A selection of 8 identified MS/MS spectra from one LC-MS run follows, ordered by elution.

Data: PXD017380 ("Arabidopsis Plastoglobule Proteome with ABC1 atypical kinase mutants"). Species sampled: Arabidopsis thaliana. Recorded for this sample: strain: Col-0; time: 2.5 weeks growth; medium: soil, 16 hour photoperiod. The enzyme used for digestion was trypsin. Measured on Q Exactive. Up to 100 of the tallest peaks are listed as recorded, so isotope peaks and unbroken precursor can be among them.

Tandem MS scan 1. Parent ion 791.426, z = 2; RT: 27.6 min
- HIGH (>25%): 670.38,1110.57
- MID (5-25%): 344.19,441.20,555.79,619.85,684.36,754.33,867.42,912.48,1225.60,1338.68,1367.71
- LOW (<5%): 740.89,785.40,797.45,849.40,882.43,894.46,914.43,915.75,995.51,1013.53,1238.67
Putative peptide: TIEKPVEDPSELPK
P(correct): 99%
Peak labels: 344.19 -> b3, 441.20 -> internal-PVED, 555.79 -> y10^2, 619.85 -> y11^2, 670.38 -> y6, 684.36 -> y12^2, 740.89 -> y13^2, 785.40 -> y7, 797.45 -> b7, 894.46 -> b8-H2O, 912.48 -> b8, 914.43 -> y8, 995.51 -> y9-H2O, 1013.53 -> y9, 1110.57 -> y10, 1225.60 -> b11, 1238.67 -> y11, 1338.68 -> b12, 1367.71 -> y12

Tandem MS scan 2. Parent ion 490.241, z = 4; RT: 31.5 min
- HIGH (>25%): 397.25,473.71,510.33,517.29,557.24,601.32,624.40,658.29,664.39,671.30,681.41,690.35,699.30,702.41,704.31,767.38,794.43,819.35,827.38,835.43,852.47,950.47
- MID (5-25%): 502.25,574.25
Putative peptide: WTGSFHQFDGNGNLLHK
P(correct): 90%
Peak labels: 397.25 -> y3, 510.33 -> y4, 624.40 -> y5, 664.39 -> y6-NH3, 681.41 -> y6, 690.35 -> y12^2, 827.38 -> y15-NH3^2, 835.43 -> y8-NH3, 852.47 -> y8, 950.47 -> y9-NH3

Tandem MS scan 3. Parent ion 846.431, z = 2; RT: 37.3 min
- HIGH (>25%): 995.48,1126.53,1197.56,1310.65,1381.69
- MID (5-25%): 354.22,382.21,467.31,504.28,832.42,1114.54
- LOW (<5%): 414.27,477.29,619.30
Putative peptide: GPGVALAMYNVDESIR
P(correct): 99%
Peak labels: 382.21 -> b5, 477.29 -> b6-H2O, 504.28 -> y4, 619.30 -> y5, 832.42 -> y7, 995.48 -> y8, 1126.53 -> y9, 1197.56 -> y10, 1310.65 -> y11, 1381.69 -> y12

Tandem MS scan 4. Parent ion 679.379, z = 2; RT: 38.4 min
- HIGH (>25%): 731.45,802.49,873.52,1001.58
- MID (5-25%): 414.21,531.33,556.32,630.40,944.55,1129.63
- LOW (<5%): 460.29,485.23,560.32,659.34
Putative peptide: DLQGAAATVATALR
P(correct): 99%
Peak labels: 460.29 -> y4, 485.23 -> b5, 531.33 -> y5, 556.32 -> y12-H2O^2, 630.40 -> y6, 731.45 -> y7, 802.49 -> y8, 873.52 -> y9, 944.55 -> y10, 1001.58 -> y11, 1129.63 -> y12

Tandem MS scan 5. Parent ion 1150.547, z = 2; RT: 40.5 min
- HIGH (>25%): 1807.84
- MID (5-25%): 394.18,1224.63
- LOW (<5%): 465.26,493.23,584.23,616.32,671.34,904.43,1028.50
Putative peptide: M(+15.99)VFVPEDGNAPVELDVYDFK
P(correct): 90%
Peak labels: 394.18 -> b3, 584.23 -> internal-PEDGNA, 671.34 -> y5, 904.43 -> y16^2, 1028.50 -> y8, 1224.63 -> y10, 1807.84 -> y16

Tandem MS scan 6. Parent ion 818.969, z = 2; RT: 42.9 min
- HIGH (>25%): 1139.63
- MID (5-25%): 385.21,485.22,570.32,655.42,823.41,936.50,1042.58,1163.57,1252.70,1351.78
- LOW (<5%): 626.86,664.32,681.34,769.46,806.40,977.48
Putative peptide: WVVLPSWNPVAAIGK
P(correct): 90%
Peak labels: 485.22 -> internal-PSWN, 570.32 -> y11^2, 626.86 -> y12^2, 655.42 -> y7, 681.34 -> internal-PSWNPV, 769.46 -> y8, 1042.58 -> y10, 1139.63 -> y11, 1252.70 -> y12, 1351.78 -> y13

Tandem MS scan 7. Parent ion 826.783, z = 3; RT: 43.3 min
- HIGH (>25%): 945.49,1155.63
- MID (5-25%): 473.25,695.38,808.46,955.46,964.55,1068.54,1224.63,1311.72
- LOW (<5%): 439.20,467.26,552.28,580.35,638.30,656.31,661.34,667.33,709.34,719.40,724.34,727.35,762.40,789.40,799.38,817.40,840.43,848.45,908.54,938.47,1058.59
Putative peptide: EMPIGGAALDLVGVPLPEETISAAK
P(correct): 99%
Peak labels: 467.26 -> internal-PIGGAA, 473.25 -> y9^2, 638.30 -> b7-H2O, 656.31 -> b7, 709.34 -> b8-H2O, 719.40 -> y7, 727.35 -> b8, 840.43 -> b9, 848.45 -> y8, 945.49 -> y9, 955.46 -> b10, 1058.59 -> y10, 1068.54 -> b11, 1155.63 -> y11, 1224.63 -> b13, 1311.72 -> y13

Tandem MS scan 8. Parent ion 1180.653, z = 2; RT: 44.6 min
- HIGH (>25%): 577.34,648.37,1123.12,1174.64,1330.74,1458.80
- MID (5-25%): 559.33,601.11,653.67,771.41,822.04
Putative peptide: VAGFIAETIQGVGGAVELAPGYLK
P(correct): 90%
Peak labels: 559.33 -> b6, 648.37 -> y6, 771.41 -> b8-H2O, 1174.64 -> y12, 1330.74 -> y14, 1458.80 -> y15